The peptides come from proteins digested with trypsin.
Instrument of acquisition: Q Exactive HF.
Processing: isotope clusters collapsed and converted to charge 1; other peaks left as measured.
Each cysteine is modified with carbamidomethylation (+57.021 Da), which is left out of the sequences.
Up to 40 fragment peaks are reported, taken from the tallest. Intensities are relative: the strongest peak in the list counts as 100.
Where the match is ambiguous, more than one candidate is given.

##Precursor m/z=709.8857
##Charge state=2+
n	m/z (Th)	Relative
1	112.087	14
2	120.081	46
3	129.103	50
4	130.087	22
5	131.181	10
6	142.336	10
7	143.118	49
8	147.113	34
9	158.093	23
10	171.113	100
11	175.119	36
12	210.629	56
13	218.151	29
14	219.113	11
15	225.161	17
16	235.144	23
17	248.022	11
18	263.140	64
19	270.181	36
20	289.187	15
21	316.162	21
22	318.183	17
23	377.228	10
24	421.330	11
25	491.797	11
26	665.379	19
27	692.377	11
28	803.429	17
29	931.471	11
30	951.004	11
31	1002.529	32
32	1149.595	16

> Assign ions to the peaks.
120.081 (immonium F), 129.103 (y1-H2O), 130.087 (y1-NH3), 143.118 (a2), 147.113 (y1), 171.113 (b2), 218.151 (y2), 219.113 (int FA), 270.181 (b3), 289.187 (y3), 318.183 (int AVF), 803.429 (y8), 1002.529 (y10), 1149.595 (y11)

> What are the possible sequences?
VAVFAQGEKAEAAK 0.99

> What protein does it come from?
Large ribosomal subunit protein uL1 (rplA, Q0K603), residues 75 to 88.

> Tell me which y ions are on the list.
y1, y2, y3, y8, y10 and y11.

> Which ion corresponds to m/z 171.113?
It is b2 at m/z 171.113: the first 2 residues (VA), charge 1+.

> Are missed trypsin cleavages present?
1 left uncut: after K9.